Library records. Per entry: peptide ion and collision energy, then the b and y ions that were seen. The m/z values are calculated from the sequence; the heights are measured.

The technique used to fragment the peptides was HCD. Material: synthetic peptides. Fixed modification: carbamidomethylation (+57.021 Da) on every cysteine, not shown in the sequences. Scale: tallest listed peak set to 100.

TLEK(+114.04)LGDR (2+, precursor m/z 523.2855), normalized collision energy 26
- [175.119, 12] y1
- [215.139, 43] b2
- [344.182, 9] b3
- [347.167, 31] y3
- [416.220, 29] y6 2+
- [460.251, 31] y4
- [472.762, 15] y7 2+
- [586.320, 9] b4
- [699.404, 13] b5
- [702.389, 37] y5
- [831.432, 100] y6
- [871.452, 5] b7
- [944.516, 4] y7

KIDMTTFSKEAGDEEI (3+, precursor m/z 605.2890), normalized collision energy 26
- [132.102, 93] y1
- [242.186, 6] b2
- [261.145, 8] y2
- [357.213, 11] b3
- [488.254, 7] b4
- [589.301, 15] b5
- [591.297, 7] b10 2+
- [626.816, 11] b11 2+
- [655.326, 7] b12 2+
- [690.349, 21] b6
- [712.840, 54] b13 2+
- [777.361, 65] b14 2+
- [837.417, 22] b7
- [841.883, 100] b15 2+
- [924.450, 9] b8
- [977.442, 5] y9
- [1052.544, 2] b9
- [1181.587, 2] b10

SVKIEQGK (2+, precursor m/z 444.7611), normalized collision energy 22
- [147.113, 5] y1
- [187.108, 24] b2
- [204.134, 6] y2
- [315.203, 4] b3
- [332.193, 8] y3
- [343.198, 7] b6 2+
- [351.711, 100] y6 2+
- [401.245, 8] y7 2+
- [428.287, 9] b4
- [461.235, 16] y4
- [557.329, 7] b5
- [574.320, 39] y5
- [685.388, 5] b6
- [702.414, 46] y6
- [742.409, 2] b7

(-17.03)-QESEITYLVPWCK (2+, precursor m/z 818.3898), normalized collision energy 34
- [147.113, 3] y1
- [241.082, 3] b2
- [307.143, 37] y2
- [328.114, 9] b3
- [457.157, 24] b4
- [493.223, 9] y3
- [570.241, 8] b5
- [590.276, 100] y4
- [671.288, 16] b6
- [689.344, 14] y5
- [802.428, 6] y6
- [834.352, 2] b7
- [965.491, 6] y7
- [1066.539, 11] y8
- [1179.623, 1] y9

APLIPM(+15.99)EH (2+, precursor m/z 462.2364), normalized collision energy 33
- [156.077, 93] y1
- [169.097, 30] b2
- [282.181, 27] b3
- [285.119, 8] y2
- [426.718, 12] y7 2+
- [432.155, 7] y3
- [529.208, 100] y4
- [642.292, 21] y5
- [755.376, 6] y6

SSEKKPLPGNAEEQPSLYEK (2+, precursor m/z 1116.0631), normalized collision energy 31
- [147.113, 9] y1
- [175.071, 6] b2
- [276.155, 12] y2
- [304.114, 14] b3
- [432.209, 21] b4
- [439.219, 34] y3
- [552.303, 13] y4
- [560.304, 72] b5
- [639.335, 9] y5
- [657.357, 7] b6
- [731.346, 12] y13 2+
- [736.388, 82] y6
- [748.373, 7] b14 2+
- [770.441, 51] b7
- [836.415, 5] y15 2+
- [840.415, 8] b16 2+
- [864.446, 12] y7
- [896.957, 4] b17 2+
- [900.462, 29] y16 2+
- [964.510, 15] y17 2+
- [978.489, 10] b18 2+
- [993.489, 10] y8
- [1038.558, 5] b10
- [1043.010, 11] b19 2+
- [1109.595, 6] b11
- [1122.531, 7] y9
- [1238.638, 8] b12
- [1307.611, 7] y11
- [1364.633, 6] y12
- [1367.680, 10] b13
- [1461.686, 90] y13
- [1495.739, 25] b14
- [1671.822, 100] y15
- [1792.908, 6] b17
- [1799.917, 10] y16

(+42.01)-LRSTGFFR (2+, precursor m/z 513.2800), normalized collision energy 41
- [175.119, 100] y1
- [312.203, 28] b2
- [322.187, 11] y2
- [399.235, 5] b3
- [435.733, 7] y7 2+
- [469.256, 7] y3
- [500.283, 6] b4
- [526.277, 40] y4
- [557.304, 52] b5
- [627.325, 33] y5
- [704.373, 58] b6
- [714.357, 76] y6
- [851.441, 10] b7
- [870.458, 4] y7

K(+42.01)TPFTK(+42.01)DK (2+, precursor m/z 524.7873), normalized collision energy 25
- [147.113, 1] y1
- [272.160, 48] b2
- [389.211, 16] y6 2+
- [432.245, 1] y3
- [516.282, 9] b4
- [533.293, 3] y4
- [680.361, 2] y5
- [777.414, 100] y6
- [878.462, 3] y7

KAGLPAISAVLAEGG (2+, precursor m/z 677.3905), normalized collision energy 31
- [133.061, 13] y2
- [200.139, 3] b2
- [262.103, 20] y3
- [333.140, 15] y4
- [369.729, 3] b8 2+
- [370.245, 51] b4
- [405.248, 26] b9 2+
- [446.225, 11] y5
- [454.782, 55] b10 2+
- [467.298, 1] b5
- [511.324, 30] b11 2+
- [538.335, 8] b6
- [545.293, 1] y6
- [546.842, 5] b12 2+
- [611.364, 4] b13 2+
- [651.419, 24] b7
- [703.362, 2] y8
- [738.451, 8] b8
- [809.488, 41] b9
- [908.556, 100] b10
- [984.536, 2] y11
- [1021.640, 45] b11
- [1092.678, 35] b12
- [1221.720, 3] b13

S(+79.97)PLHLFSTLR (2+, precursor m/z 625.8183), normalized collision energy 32
- [175.119, 11] y1
- [288.203, 2] y2
- [378.142, 7] b3
- [437.251, 85] y7 2+
- [476.283, 13] y4
- [493.793, 5] y8 2+
- [515.201, 4] b4
- [542.319, 17] y9 2+
- [623.351, 53] y5
- [628.285, 1] b5
- [736.435, 52] y6
- [873.494, 100] y7
- [986.578, 6] y8

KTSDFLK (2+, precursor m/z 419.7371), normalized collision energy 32
- [147.113, 54] y1
- [260.197, 30] y2
- [407.265, 25] y3
- [432.209, 14] b4
- [522.292, 8] y4
- [579.277, 12] b5
- [609.324, 40] y5
- [692.361, 11] b6
- [710.372, 100] y6

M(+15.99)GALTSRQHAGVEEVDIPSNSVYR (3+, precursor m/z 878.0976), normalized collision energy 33
- [175.119, 9] y1
- [205.064, 21] b2
- [276.101, 21] b3
- [338.182, 3] y2
- [389.185, 2] b4
- [411.709, 8] y7 2+
- [437.251, 3] y3
- [499.745, 15] b9 2+
- [535.264, 10] b10 2+
- [563.775, 19] b11 2+
- [613.309, 12] b12 2+
- [638.326, 4] y5
- [677.830, 15] b13 2+
- [725.358, 11] y6
- [733.366, 4] b7
- [742.352, 17] b14 2+
- [791.886, 4] b15 2+
- [817.905, 16] y15 2+
- [822.410, 100] y7
- [849.399, 22] b16 2+
- [861.425, 8] b8
- [905.941, 2] b17 2+
- [935.495, 44] y8
- [998.484, 7] b9
- [1050.521, 31] y9
- [1069.521, 4] b10
- [1072.030, 3] y19 2+
- [1122.554, 8] y20 2+
- [1126.542, 2] b11
- [1149.590, 16] y10
- [1179.096, 6] y21 2+
- [1225.611, 2] b12
- [1243.125, 3] y23 2+
- [1278.632, 12] y11
- [1407.675, 12] y12
- [1563.765, 7] y14
- [1634.802, 4] y15

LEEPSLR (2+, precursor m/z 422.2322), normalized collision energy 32
- [175.119, 14] y1
- [236.648, 9] y4 2+
- [243.134, 37] b2
- [288.203, 3] y2
- [372.177, 2] b3
- [375.235, 9] y3
- [472.288, 100] y4
- [601.330, 58] y5
- [730.373, 39] y6

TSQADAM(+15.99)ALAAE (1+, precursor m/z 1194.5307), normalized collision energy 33
- [148.060, 6] y1
- [189.087, 10] b2
- [219.098, 10] y2
- [317.146, 38] b3
- [388.183, 65] b4
- [503.210, 79] b5
- [574.247, 100] b6
- [721.282, 84] b7
- [792.319, 94] b8
- [905.403, 25] b9
- [976.440, 9] b10